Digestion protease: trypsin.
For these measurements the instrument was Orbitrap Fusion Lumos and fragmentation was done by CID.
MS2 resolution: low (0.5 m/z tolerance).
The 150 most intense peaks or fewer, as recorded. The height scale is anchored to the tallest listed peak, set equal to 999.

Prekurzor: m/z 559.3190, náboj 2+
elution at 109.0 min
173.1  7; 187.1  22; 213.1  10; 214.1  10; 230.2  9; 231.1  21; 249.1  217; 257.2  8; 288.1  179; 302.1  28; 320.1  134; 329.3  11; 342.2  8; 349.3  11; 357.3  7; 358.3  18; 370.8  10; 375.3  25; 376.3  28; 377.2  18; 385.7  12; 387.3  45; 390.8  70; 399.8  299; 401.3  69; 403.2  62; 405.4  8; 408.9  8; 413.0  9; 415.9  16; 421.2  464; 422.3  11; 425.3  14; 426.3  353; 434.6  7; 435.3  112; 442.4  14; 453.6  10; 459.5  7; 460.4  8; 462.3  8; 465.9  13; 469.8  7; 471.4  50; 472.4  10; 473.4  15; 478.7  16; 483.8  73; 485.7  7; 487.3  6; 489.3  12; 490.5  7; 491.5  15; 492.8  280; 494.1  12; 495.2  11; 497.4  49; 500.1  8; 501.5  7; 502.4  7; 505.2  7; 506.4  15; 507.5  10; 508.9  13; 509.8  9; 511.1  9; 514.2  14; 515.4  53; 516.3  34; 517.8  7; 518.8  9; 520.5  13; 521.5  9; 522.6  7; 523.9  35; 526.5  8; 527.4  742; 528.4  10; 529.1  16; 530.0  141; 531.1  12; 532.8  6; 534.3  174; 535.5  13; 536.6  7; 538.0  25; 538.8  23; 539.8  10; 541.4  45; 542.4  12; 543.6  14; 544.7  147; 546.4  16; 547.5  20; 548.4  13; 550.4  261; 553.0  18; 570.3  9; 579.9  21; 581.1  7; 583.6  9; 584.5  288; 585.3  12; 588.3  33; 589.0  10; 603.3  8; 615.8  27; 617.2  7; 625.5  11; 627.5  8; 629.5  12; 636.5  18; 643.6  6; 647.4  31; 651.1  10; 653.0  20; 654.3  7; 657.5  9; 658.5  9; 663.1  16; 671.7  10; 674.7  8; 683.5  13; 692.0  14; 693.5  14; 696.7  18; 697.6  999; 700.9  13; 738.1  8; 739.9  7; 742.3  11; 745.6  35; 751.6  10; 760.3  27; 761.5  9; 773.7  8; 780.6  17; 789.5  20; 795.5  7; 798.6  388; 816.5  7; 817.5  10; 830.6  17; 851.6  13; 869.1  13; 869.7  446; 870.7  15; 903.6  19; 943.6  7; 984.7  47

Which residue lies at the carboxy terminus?
D, aspartate.

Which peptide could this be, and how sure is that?
(+229.16)-QLLLTADD
Certainty: 99%
Close rivals: none close

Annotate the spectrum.
249.1 [y(2)+]; 320.1 [y(3)+]; 421.2 [y(4)+]; 534.3 [y(5)+]; 647.4 [y(6)+]; 760.3 [y(7)+]; 471.4 [b(2)+]; 584.5 [b(3)+]; 697.6 [b(4)+]; 798.6 [b(5)+]; 869.7 [b(6)+]; 984.7 [b(7)+]; 231.1 [y(2)-H2O+]; 302.1 [y(3)-H2O+]; 403.2 [y(4)-H2O+]; 550.4 [p-H2O++]; 422.3 [y(4)+ isotope]; 472.4 [b(2)+ isotope]; 535.5 [y(5)+ isotope]; 585.3 [b(3)+ isotope]; 761.5 [y(7)+ isotope]; 870.7 [b(6)+ isotope]

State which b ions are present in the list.
b2, b3, b4, b5, b6 and b7.

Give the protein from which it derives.
Fructose-bisphosphate aldolase A (ALDOA, P04075), residues 61 to 68.

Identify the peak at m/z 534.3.
m/z 534.3 is assigned as y(5)+, that is, the last 5 residues (LTADD), charge 1+.

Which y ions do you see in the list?
y2, y3, y4, y5, y6 and y7.